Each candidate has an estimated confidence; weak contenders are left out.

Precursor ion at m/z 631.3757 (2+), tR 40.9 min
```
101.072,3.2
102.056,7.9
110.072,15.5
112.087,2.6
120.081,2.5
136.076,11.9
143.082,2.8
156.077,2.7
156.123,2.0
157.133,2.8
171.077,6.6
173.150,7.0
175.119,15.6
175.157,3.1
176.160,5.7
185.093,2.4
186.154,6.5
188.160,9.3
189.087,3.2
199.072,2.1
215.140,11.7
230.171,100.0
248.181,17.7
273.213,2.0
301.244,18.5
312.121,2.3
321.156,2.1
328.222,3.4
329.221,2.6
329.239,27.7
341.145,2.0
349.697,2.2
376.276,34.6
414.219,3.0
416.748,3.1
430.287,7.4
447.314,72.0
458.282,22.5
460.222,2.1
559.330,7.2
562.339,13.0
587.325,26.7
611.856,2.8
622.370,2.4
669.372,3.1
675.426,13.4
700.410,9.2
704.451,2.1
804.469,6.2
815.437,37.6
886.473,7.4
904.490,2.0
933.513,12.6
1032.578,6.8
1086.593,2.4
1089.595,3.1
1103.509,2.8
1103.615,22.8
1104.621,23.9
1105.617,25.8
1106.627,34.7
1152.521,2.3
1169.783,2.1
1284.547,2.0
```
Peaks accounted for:
376.276 y1 +K(tmt)
447.314 y2 +A
562.339 y3 +D
675.426 y4 +I
804.469 y5 +E
933.513 y6 +E
329.239 b1 +(tmt)-V
458.282 b2 +E
587.325 b3 +E
700.410 b4 +I
815.437 b5 +D
886.473 b6 +A
301.244 a1
430.287 a2
559.330 a3
622.370 p-18^2
102.056 Imm-E
230.171 whole tag
Top candidate: (tmt)-VEEIDAK(tmt)
Confidence: high, 99%
Mods: a TMT 6/10/11-plex tag on the N-terminus and a TMT 6/10/11-plex tag on K7
Precursor error: +3.0 ppm
Matched intensity: 59%
Backbone bonds with an ion: 6 of 6
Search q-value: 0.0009
Protein's organism: Oreochromis niloticus

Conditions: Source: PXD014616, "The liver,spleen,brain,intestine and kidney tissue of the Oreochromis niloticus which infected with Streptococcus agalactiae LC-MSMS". The sample comes from Oreochromis niloticus niloticus. Nile tilapia were infected with a virulent Streptococcus agalactiae strain (HN016) or its attenuated passage-derived strain (YM001), alongside uninfected controls, to study how the pathogen causes acute meningitis. Host tissues were analysed by TMT-labelled quantitative proteomics with high-pH peptide fractionation. The enzyme used for digestion was trypsin. Acquired on Q Exactive with HCD.